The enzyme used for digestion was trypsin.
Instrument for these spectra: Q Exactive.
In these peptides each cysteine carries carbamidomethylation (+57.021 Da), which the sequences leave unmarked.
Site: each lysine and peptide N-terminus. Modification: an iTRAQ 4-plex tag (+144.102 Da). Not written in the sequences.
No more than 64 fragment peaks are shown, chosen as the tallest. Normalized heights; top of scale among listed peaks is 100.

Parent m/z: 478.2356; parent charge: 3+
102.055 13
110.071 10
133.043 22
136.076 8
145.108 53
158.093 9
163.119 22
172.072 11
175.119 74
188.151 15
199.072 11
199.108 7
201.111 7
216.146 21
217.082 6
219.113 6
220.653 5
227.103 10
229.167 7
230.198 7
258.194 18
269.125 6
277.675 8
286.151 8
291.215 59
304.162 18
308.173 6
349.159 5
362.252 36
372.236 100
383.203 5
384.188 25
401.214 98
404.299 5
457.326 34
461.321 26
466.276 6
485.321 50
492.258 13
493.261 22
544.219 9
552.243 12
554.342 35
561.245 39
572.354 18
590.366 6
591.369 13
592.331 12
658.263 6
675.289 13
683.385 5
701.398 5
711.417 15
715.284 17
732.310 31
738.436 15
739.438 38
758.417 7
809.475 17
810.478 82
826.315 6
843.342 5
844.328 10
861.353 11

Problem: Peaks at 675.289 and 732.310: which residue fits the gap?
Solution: The spacing of 57.021 matches glycine (G), whose residue mass is 57.021.

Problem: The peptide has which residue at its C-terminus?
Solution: R = arginine.

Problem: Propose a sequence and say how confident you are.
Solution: INISEGNCPER 99%

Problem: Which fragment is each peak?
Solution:
immonium E 102.055
immonium C(cam) 133.043
cleaved tag 145.108
y1-NH3 158.093
internal GN 172.072
y1 175.119
internal SE-H2O 199.072
internal PE-CO 199.108
y3^2 201.111
internal SE 217.082
internal PE 227.103
a1 230.198
b1 258.194
y2-H2O 286.151
y2 304.162
b2 372.236
y3-H2O 383.203
y3-NH3 384.188
y3 401.214
a3 457.326
b3 485.321
y4-NH3 544.219
b4-H2O 554.342
y4 561.245
b4 572.354
y5-NH3 658.263
y5 675.289
b5-H2O 683.385
b5 701.398
y6-NH3 715.284
y6 732.310
b6 758.417
y7-H2O 843.342
y7-NH3 844.328
y7 861.353

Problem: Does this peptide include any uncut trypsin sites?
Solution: The peptide contains none.

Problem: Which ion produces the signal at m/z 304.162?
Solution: The signal at m/z 304.162 is annotated y2: the last 2 residues (ER), charge 1+.

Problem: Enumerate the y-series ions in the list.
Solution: y1, y2, y3, y4, y5, y6 and y7.

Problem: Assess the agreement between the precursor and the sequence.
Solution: The mass error is -3.4 ppm, as the calculated m/z is 478.2372.